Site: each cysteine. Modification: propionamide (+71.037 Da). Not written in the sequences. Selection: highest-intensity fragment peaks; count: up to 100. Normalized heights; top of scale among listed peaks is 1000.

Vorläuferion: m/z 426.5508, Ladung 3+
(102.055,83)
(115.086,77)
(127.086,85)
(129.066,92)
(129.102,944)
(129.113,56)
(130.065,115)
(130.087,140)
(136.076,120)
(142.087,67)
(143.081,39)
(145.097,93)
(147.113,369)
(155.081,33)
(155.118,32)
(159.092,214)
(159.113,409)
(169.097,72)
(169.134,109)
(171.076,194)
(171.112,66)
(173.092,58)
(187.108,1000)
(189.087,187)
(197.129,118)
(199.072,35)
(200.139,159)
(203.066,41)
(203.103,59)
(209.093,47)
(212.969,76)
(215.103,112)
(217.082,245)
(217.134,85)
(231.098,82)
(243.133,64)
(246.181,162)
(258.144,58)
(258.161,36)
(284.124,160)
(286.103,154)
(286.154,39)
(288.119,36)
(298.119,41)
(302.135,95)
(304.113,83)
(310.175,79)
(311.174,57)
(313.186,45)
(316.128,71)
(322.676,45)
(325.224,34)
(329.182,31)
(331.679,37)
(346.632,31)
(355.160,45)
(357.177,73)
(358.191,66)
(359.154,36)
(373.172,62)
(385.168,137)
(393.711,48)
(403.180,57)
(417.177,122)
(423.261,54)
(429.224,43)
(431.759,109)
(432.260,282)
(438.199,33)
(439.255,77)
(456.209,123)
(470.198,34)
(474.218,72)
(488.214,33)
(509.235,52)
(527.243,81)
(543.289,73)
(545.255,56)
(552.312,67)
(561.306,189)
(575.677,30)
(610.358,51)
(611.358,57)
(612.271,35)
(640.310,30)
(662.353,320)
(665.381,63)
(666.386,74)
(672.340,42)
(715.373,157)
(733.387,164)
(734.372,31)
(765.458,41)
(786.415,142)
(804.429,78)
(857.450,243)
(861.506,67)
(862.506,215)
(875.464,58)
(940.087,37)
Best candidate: TDSVAAATEWVK
Est. probability: 99%
Calculated monoisotopic mass: 1276.6299 Da
Error: +0.5 ppm
From protein: Retinol dehydrogenase 16 (all-trans) (RDH16, A0A3Q1N166)
Position in protein: 110-121
Neutral mass: 1276.631 Da
Stretches of unproven order: T1-D2
Fragment matches: 102.055 is Imm-E, 129.102 is y1-H2O, 130.087 is y1-NH3, 147.113 is y1, 159.092 is Imm-W, 189.087 is a2, 199.072 is b2-H2O, 217.082 is b2, 246.181 is y2, 258.144 is int(SVA), 284.124 is int(DSV-H2O), 286.103 is b3-H2O, 302.135 is int(DSV), 304.113 is b3, 313.186 is int(VAAA), 322.676 is y5-H2O²⁺, 329.182 is int(SVAA), 331.679 is y5²⁺, 358.191 is y6-H2O²⁺, 373.172 is int(DSVA), 385.168 is b4-H2O, 393.711 is y7-H2O²⁺, 403.180 is b4, 417.177 is int(TEW), 429.224 is y8-H2O²⁺, 432.260 is y3, 456.209 is b5-H2O, 474.218 is b5, 488.214 is int(ATEW), 527.243 is b6-H2O, 543.289 is y4-H2O, 545.255 is b6, 561.306 is y4, 662.353 is y5, 715.373 is y6-H2O, 733.387 is y6, 786.415 is y7-H2O, 804.429 is y7, 857.450 is y8-H2O, 875.464 is y8

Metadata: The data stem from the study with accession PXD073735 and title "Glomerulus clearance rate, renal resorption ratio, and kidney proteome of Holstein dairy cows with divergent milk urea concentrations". The specimen is from Bos taurus. Recorded for this sample: strain: German Holstein; material: kidney cortex and medulla; medium: total mixed ration, 15% crude protein. Protease for the digest: trypsin. Acquisition was done on Q Exactive HF.